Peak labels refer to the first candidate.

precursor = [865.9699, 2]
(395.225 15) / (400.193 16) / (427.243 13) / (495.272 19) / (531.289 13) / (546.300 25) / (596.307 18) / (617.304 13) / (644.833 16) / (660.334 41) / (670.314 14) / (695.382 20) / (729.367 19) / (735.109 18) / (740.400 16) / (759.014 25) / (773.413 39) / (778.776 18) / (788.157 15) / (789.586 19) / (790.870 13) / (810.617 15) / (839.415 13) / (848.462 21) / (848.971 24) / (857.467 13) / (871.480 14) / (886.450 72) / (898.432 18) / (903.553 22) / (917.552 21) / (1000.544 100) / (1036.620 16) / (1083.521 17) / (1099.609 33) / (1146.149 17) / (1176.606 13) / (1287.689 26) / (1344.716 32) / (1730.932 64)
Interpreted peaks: 660.334 -> y6; 773.413 -> y7 +L; 1000.544 -> y9 +LN; 1099.609 -> y10 +V; 1287.689 -> y12 +ST; 1344.716 -> y13 +G; 857.467 -> p-NH3^2; 1730.932 -> p
Assignment: SISVGSTVLNLNDVANK
Probability: 0.90
Competing matches: none
Mods: none
Elemental formula: C73H127N21O27
Precursor neutral mass: 1729.925 Da

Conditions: Digestion: trypsin.